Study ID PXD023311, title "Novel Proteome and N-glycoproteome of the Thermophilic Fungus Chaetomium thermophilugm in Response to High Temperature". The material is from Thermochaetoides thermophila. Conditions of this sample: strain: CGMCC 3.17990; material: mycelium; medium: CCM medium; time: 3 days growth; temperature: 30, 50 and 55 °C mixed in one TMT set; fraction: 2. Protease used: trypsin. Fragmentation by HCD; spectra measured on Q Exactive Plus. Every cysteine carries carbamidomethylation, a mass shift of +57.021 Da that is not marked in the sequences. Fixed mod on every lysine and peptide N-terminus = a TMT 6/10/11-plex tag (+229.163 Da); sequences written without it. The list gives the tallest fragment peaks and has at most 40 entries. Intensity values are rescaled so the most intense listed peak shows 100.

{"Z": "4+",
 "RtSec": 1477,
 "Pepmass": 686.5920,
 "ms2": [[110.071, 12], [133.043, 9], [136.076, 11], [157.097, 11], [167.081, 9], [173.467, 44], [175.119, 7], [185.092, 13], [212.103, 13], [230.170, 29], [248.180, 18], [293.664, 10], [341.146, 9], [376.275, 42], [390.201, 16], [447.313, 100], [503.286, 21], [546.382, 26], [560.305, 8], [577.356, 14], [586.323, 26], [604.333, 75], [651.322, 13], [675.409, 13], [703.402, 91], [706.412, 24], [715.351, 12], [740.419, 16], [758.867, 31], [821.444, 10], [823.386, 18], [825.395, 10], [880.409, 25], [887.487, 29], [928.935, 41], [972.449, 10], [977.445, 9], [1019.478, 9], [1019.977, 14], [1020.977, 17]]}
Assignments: -
Best match: no confident match
Measured neutral mass: 2742.339 Da